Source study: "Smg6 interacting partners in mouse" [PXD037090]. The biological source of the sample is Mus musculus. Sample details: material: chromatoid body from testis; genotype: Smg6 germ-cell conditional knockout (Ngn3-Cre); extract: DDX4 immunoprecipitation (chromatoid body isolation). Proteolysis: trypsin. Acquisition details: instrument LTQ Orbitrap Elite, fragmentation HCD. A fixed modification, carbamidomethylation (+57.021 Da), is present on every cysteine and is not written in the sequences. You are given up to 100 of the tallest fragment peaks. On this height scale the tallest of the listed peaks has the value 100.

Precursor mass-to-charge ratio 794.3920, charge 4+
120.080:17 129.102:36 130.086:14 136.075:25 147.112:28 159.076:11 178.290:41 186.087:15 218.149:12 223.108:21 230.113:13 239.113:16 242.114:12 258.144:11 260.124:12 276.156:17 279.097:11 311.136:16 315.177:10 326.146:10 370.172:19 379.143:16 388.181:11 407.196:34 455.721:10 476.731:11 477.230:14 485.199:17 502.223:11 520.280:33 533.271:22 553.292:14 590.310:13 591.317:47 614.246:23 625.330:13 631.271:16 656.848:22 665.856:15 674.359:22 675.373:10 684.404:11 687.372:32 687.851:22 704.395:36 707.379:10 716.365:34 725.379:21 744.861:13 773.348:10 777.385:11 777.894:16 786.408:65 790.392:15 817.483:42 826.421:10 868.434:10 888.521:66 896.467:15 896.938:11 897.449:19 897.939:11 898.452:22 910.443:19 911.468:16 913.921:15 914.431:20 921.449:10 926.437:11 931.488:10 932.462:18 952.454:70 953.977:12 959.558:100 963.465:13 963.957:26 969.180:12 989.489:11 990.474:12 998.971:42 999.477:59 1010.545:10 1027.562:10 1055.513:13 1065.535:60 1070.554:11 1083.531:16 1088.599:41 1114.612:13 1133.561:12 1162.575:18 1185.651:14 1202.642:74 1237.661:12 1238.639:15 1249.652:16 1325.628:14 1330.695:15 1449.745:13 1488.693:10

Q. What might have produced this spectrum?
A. SARPYVYDLIAVSNHYGAMGVGHYTAYAK
ID confidence: 0.99

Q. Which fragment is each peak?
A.
y1	147.112
y2	218.149
y5	553.292
y6	716.365
y8	910.443
y8^2	455.721
y13	1325.628
y14	1488.693
y14^2	744.861
y17^2	913.921
y18^2	963.465
y19^2	998.971
y20^2	1055.513
b2	159.076
b3	315.177
b6	674.359
b8	952.454
b8^2	476.731
b9	1065.535
b9^2	533.271
b11	1249.652
b11^2	625.330
b17^2	953.977
b18^2	989.489
b20^2	1083.531
y1-H2O	129.102
y1-NH3	130.086
b12-H2O	1330.695
b12-H2O^2	665.856
internal AVS	258.144
Y immonium	136.075
y17^2 13C	914.431
y19^2 13C	999.477

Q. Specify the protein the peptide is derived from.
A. Ubiquitin carboxyl-terminal hydrolase 4 (Usp4, P35123), residues 858 to 886.

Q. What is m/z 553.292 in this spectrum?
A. The peak at m/z 553.292 comes from y5, that is, the last 5 residues (TAYAK), charge 1+.